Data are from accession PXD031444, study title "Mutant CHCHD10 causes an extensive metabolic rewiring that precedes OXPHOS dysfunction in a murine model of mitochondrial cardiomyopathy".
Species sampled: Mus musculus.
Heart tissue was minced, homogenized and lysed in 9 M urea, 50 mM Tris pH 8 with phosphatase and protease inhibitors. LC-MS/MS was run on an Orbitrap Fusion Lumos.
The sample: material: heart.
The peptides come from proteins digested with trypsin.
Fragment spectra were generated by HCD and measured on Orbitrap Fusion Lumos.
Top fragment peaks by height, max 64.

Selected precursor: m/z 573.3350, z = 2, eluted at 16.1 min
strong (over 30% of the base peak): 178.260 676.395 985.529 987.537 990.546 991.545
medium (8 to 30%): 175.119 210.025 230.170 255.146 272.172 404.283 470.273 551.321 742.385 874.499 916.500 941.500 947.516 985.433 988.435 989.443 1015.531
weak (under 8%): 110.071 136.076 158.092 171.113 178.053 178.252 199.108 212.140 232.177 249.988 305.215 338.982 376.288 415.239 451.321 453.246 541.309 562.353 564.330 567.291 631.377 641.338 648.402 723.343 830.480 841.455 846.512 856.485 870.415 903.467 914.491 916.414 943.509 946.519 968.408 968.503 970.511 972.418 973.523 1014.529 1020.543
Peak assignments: 158.092 y1-NH3, 175.119 y1, 255.146 y2-NH3, 272.172 y2, 305.215 cleaved tag, 376.288 a1, 404.283 b1, 453.246 y4-NH3, 470.273 y4, 562.353 b3, 564.330 precursor-H2O(2+), 567.291 y5-NH3, 641.338 y6, 648.402 a4, 676.395 b4, 742.385 y7, 856.485 b6-H2O, 874.499 b6
Proposed sequence: [+304.2071]-VTGNPTPR - very high, 99%
Modifications: a TMTpro tag on the N-terminus
Elemental formula: C43[13C]7H85N13[15N]2O15
Precursor mass error: +2.6 ppm
Cleavages seen: 6 of 7
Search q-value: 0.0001
Measured neutral mass: 1144.655 Da
Stretches of unproven order: P5-T6